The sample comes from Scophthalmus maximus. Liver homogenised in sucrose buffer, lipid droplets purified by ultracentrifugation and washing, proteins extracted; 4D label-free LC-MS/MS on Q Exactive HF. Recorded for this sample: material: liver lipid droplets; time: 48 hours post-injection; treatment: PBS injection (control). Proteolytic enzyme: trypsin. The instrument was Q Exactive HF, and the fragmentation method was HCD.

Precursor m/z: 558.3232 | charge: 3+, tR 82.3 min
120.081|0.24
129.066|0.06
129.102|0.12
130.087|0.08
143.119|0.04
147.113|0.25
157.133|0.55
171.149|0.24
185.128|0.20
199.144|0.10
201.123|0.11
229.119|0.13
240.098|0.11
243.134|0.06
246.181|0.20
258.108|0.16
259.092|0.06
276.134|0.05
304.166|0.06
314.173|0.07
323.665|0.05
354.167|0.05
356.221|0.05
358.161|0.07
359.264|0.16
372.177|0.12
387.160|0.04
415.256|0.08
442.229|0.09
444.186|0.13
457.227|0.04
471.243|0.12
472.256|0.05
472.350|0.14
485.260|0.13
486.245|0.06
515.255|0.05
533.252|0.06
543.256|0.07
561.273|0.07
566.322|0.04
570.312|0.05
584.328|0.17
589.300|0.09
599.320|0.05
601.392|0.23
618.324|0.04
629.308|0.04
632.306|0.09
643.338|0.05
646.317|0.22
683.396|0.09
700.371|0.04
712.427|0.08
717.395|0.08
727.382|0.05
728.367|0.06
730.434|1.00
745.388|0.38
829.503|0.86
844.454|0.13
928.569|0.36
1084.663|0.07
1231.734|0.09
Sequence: AIEQFGVVVEELLVK
Conf.: secure, 99%
Chemical formula: C78H129N17O23
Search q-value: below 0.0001
Measured neutral mass: 1671.948 Da
Residues the ladder does not order: A1-I2
Peak assignments: 147.11 is y1 | 246.18 is y2 | 359.26 is y3 | 472.35 is y4 | 601.39 is y5 | 730.43 is y6 | 829.50 is y7 | 415.26 is y7++ | 928.57 is y8 | 1084.66 is y10 | 1231.73 is y11 | 185.13 is b2 | 314.17 is b3 | 442.23 is b4 | 589.30 is b5 | 646.32 is b6 | 745.39 is b7 | 844.45 is b8 | 129.10 is y1-H2O | 130.09 is y1-NH3 | 712.43 is y6-H2O | 727.38 is b7-H2O | 728.37 is b7-NH3 | 157.13 is a2 | 618.32 is a6 | 717.40 is a7 | 171.15 is internal VV-CO | 199.14 is internal VV | 201.12 is internal VE-CO | 229.12 is internal VE | 240.10 is internal EQ-H2O | 243.13 is internal IE | 258.11 is internal EQ | 259.09 is internal EE | 276.13 is internal QF | 304.17 is internal FGV | 354.17 is internal EEL-H2O | 356.22 is internal ELL | 358.16 is internal VEE | 372.18 is internal EEL | 457.23 is internal VVEE | 471.24 is internal VEEL | 485.26 is internal EELL | 120.08 is immonium F